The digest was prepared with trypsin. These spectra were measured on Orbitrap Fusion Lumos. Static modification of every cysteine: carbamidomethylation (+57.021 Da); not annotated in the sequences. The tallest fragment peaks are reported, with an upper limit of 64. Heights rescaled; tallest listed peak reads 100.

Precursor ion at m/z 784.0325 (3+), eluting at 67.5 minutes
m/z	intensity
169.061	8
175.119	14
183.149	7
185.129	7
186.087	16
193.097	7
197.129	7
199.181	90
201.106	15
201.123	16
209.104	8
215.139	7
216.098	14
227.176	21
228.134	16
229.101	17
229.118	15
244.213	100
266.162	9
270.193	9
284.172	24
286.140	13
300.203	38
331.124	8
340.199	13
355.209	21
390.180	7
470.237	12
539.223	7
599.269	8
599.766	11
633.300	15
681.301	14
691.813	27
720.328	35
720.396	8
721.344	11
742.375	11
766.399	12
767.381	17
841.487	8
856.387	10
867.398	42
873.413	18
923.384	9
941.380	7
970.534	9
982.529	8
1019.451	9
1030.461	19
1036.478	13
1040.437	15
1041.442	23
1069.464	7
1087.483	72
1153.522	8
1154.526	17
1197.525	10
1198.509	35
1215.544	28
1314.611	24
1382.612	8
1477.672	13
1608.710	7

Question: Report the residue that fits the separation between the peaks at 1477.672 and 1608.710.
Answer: A difference of 131.038 is observed; it matches methionine (M), residue mass 131.040.

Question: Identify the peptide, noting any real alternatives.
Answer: IIGQNTDMYVQGYFSYDAHK (confidence 0.99)

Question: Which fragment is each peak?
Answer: 284.172: y2, 355.209: y3, 470.237: y4, 633.300: y5, 720.328: y6, 867.398: y7, 1030.461: y8, 1087.483: y9, 1215.544: y10, 1314.611: y11, 1477.672: y12, 1608.710: y13, 227.176: b2, 742.375: b7, 873.413: b8, 1036.478: b9, 266.162: y2-H2O, 1069.464: y9-H2O, 1197.525: y10-H2O, 1198.509: y10-NH3, 599.269: y10-H2O²⁺, 599.766: y10-NH3²⁺, 856.387: b8-NH3, 1019.451: b9-NH3, 199.181: a2, 186.087: int GQ, 209.104: int AH, 216.098: int NT, 228.134: int VQ, 331.124: int NTD

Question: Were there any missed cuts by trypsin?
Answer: None were missed.

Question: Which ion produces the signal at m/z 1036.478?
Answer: For m/z 1036.478, the assignment is b9: the first 9 residues (IIGQNTDMY), charge 1+.